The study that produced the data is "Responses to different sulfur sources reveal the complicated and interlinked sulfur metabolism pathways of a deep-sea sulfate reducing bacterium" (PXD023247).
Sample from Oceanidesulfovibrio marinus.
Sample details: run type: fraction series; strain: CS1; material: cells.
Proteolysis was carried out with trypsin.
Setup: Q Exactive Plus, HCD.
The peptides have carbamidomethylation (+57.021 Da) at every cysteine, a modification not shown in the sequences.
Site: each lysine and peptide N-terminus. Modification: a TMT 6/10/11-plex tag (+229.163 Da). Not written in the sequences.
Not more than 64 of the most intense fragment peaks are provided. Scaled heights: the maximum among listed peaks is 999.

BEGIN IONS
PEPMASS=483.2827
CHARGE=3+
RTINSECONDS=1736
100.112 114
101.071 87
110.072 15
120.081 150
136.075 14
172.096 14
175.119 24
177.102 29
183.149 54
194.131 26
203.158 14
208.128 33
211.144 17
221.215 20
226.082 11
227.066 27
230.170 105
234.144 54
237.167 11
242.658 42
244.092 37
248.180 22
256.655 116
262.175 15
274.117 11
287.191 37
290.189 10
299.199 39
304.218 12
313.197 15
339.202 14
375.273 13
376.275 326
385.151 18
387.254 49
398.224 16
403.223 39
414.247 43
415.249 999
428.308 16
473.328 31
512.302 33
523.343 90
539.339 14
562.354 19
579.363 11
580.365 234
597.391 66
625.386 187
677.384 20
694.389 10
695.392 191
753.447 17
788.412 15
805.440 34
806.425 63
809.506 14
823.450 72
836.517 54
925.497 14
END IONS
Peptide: GQPLQDGFK
Posterior probability: 99%
Alternative assignments: nothing close
Modifications: only the fixed ones
Chemical formula: C60[13C]8H108N14[15N]2O18
Theoretical neutral mass: 1446.8237 Da
Precursor mass error: +1.8 ppm
Observed mass: 1446.826 Da
Stretches of unproven order: none
Peak identities:
m/z 376.275: y1
m/z 523.343: y2
m/z 262.175: y2++
m/z 580.365: y3
m/z 695.392: y4
m/z 823.450: y5
m/z 287.191: b1
m/z 415.249: b2
m/z 512.302: b3
m/z 625.386: b4
m/z 753.447: b5
m/z 925.497: b7
m/z 562.354: y3-H2O
m/z 677.384: y4-H2O
m/z 805.440: y5-H2O
m/z 806.425: y5-NH3
m/z 403.223: y5-H2O++
m/z 398.224: b2-NH3
m/z 387.254: a2
m/z 597.391: a4
m/z 183.149: internal-PL-CO
m/z 211.144: internal-PL
m/z 244.092: internal-QD
m/z 339.202: internal-QPL
m/z 101.071: imm. Q
m/z 120.081: imm. F
m/z 230.170: cleaved tag